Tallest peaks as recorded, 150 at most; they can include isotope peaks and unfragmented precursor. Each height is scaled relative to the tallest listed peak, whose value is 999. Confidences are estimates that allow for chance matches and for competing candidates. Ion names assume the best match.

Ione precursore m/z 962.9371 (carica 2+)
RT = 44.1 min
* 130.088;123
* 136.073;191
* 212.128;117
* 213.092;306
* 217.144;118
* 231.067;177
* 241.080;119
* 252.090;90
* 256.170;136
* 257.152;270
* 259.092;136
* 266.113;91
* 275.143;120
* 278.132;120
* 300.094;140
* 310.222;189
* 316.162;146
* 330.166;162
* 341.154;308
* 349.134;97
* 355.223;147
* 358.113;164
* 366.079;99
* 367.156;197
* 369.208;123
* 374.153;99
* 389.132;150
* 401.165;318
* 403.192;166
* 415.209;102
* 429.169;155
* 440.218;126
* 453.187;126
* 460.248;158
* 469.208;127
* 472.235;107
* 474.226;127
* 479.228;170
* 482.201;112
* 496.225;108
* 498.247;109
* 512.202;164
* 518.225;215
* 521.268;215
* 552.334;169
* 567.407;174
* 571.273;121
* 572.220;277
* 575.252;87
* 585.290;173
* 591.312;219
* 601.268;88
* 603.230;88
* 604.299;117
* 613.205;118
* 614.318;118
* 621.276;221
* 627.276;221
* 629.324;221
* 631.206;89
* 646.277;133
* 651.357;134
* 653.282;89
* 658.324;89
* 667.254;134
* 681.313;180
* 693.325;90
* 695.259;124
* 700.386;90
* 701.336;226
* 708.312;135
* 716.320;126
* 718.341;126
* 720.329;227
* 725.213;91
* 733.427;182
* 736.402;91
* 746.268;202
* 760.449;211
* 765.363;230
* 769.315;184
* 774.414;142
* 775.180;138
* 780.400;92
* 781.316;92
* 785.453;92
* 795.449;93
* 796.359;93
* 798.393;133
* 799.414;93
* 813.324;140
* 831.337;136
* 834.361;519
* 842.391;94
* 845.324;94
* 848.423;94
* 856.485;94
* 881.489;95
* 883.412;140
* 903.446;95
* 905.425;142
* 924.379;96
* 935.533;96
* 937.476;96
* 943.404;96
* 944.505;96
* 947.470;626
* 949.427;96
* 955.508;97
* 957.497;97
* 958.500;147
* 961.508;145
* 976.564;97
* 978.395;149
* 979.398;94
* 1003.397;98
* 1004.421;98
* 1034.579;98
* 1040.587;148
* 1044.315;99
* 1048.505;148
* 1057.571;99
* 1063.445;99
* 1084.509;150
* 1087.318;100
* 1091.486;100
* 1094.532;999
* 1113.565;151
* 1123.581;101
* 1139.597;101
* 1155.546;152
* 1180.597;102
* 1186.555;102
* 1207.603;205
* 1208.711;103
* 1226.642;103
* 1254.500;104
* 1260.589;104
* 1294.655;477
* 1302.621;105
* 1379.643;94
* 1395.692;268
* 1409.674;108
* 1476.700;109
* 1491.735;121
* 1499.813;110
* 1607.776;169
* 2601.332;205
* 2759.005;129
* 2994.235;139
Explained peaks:
b3-H2O 300.09
int PDTS 401.17
y8++ 474.23
a6 603.23
y10++ 604.30
b6-H2O 613.21
y5 621.28
b6 631.21
y6 720.33
b8-H2O 813.32
b8 831.34
y7 834.36
y16++ 905.43
y8 947.47
b9 978.40
b9 isotope 979.40
b10 1091.49
y9 1094.53
y10 1207.60
y11 1294.66
y12 1395.69
y14 1607.78
Assignment: DSDPDTSLFINVCRDID (0.99)
Mods: none; Theoretical neutral mass: 1923.8520 Da; Error: +4.0 ppm; Share of listed intensity explained: 24%; Bonds covered: 10 of 16; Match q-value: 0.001; Source protein: Cation-independent mannose-6-phosphate receptor (IGF2R, P11717); Organism: Homo sapiens; Precursor neutral mass: 1923.860 Da

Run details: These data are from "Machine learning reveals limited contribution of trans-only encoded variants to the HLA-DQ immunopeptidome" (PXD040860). Organism(s): Homo sapiens. The peptides were not produced by a protease digestion step. Data acquired on TripleTOF 5600.